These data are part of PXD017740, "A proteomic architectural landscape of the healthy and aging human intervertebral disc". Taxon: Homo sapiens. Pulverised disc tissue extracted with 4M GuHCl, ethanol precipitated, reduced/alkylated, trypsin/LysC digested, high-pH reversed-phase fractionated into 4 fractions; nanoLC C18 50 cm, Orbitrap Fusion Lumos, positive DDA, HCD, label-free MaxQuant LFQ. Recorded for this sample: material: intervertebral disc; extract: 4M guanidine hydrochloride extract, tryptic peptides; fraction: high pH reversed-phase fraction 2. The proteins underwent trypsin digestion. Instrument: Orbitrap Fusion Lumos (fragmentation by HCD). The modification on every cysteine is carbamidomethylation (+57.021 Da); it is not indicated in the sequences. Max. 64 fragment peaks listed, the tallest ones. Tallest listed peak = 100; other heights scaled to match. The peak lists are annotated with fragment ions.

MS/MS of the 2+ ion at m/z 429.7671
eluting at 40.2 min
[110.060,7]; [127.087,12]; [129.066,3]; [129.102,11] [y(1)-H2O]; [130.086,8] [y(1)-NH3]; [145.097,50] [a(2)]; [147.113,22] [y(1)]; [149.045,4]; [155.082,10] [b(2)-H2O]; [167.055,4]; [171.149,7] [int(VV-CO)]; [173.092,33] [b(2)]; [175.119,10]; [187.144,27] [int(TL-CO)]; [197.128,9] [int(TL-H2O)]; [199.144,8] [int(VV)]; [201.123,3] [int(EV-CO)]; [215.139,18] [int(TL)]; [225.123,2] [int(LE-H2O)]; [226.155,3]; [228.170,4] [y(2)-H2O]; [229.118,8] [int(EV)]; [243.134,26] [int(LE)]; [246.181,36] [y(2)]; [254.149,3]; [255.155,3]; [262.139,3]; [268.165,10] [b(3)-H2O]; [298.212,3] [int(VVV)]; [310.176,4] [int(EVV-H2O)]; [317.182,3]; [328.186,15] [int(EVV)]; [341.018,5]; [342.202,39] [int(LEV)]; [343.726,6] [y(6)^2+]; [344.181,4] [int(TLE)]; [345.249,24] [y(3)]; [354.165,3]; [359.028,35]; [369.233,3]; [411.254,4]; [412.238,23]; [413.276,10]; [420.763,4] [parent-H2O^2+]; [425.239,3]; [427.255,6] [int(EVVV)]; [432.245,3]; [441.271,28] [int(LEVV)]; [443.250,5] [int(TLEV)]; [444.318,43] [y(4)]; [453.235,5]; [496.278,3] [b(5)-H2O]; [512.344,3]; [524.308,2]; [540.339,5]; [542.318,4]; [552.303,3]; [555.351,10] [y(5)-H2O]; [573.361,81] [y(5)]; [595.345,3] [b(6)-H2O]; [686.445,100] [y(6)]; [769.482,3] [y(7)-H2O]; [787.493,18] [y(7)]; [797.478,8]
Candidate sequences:
1. ATLEVVVK (high, 99%)
Mods: none | Elemental formula: C39H71N9O12 | Calculated mass: 857.5222 Da | Matched intensity: 80% | Source protein: Aggrecan core protein (ACAN, P16112) | Location: 144-151 | Neutral mass: 857.520 Da | Specificity: one end was not made by the enzyme